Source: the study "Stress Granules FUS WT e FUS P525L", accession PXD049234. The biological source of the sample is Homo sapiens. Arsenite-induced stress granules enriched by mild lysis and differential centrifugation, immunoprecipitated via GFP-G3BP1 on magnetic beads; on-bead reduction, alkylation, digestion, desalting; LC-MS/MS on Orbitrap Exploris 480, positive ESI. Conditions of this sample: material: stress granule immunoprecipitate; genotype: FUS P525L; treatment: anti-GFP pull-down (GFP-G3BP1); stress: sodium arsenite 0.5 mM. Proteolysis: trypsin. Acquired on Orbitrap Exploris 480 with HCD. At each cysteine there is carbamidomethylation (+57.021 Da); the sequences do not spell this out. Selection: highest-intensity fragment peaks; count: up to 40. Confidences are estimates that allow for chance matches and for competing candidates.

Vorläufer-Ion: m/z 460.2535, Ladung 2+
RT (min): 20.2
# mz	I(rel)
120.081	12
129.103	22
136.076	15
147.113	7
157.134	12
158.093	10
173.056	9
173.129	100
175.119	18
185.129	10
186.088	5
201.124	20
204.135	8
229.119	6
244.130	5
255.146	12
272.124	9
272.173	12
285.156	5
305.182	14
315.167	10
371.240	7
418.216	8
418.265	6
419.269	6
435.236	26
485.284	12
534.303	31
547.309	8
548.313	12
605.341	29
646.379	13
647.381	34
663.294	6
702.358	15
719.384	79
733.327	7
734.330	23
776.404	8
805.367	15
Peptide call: SLNAVYPR
Reliability: 0.99
Precursor mass error: +0.1 ppm
Intensity explained: 58%
Cleavages seen: 6 of 7
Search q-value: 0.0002
Species: Homo sapiens
Precursor neutral mass: 918.492 Da
Order not fixed by the main ion series: S1-L2
Interpreted peaks: immonium Y 136.076, y1-NH3 158.093, a2 173.129, y1 175.119, internal NA 186.088, b2 201.124, y2-NH3 255.146, y2 272.173, internal NAV 285.156, b3 315.167, y3 435.236, y4 534.303, y5 605.341, y6-NH3 702.358, y6 719.384
Probably co-isolated: DGVVEITGK [z=2] - y1 147.113, b2 173.056, y2 204.135, b3 272.124, y3 305.182, y4 418.265, y5 547.309, y6 646.379